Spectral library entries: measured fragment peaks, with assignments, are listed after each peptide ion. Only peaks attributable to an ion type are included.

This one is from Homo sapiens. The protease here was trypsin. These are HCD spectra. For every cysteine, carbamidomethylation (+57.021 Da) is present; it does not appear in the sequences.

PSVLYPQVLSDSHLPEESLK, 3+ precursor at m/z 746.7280
110.072 12 immonium H,
129.103 22 y1-H2O,
130.086 18 y1-NH3,
136.076 20 immonium Y,
147.113 47 y1,
157.098 44 a2,
167.082 61 b2-H2O,
185.092 81 b2,
266.150 73 b3-H2O,
284.161 83 b3,
325.187 42 int. PQV,
347.230 11 y3,
369.250 15 a4,
397.247 66 b4,
532.311 13 a5,
560.309 13 b5,
702.363 100 y6,
815.449 13 y7,
1039.543 16 y9,
1241.604 47 y11,
1354.687 20 y12
Confidence: near certain, 99%

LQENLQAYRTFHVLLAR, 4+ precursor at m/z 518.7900
110.072 5 immonium H,
120.082 2 immonium F,
175.121 3 y1,
214.157 3 a2,
225.125 12 b2-NH3,
242.152 31 b2,
286.202 2 y5++,
354.732 4 y6++,
359.242 9 y3,
371.194 2 b3,
468.213 2 b4-NH3,
472.328 20 y4,
485.239 2 b4,
490.526 5 y16++++,
490.775 4 y16++++ 13C,
501.261 4 b12+++,
501.596 5 b12+++ 13C,
514.288 2 precursor-H2O++++,
514.540 12 precursor-NH3++++,
514.788 17 precursor-NH3++++ 13C,
529.976 4 y13+++,
530.312 6 y13+++ 13C,
534.283 2 b13+++,
567.994 12 y14+++,
568.328 15 y14+++ 13C,
571.396 10 y5,
571.983 3 b14+++,
611.009 74 y15+++,
611.342 100 y15+++ 13C,
638.375 5 y10++,
653.695 18 y16+++,
654.029 28 y16+++ 13C,
673.893 10 y11++,
674.395 12 y11++ 13C,
708.457 2 y6,
729.406 3 y12-NH3++,
737.922 10 y12++,
738.424 15 y12++ 13C,
751.384 4 b12++,
751.891 5 b12++ 13C,
794.466 5 y13++,
794.966 7 y13++ 13C,
851.488 5 y14++
Confidence: very likely, 90%

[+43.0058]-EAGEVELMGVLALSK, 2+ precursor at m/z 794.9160
129.102 17 y1-H2O,
130.086 9 y1-NH3,
145.061 14 a1,
147.113 34 y1,
173.056 100 b1,
185.128 14 int. LA,
187.071 55 int. GE,
201.123 14 int. LS,
215.138 8 int. EL-CO,
216.134 19 y2-H2O,
229.118 27 int. EV,
234.145 53 y2,
243.134 15 int. EL,
244.093 80 b2,
258.108 97 int. AGE,
270.181 27 int. GVL,
272.160 9 int. ALS,
286.140 20 int. GEV,
301.114 88 b3,
341.217 25 int. GVLA,
347.228 36 y3,
357.178 9 int. AGEV,
402.161 14 a4,
418.266 43 y4,
430.156 93 b4,
529.224 21 b5,
531.351 45 y5,
630.421 10 y6,
658.267 21 b6,
687.439 79 y7,
818.479 47 y8,
931.567 37 y9,
1060.604 69 y10,
1159.673 45 y11
Confidence: near certain, 99%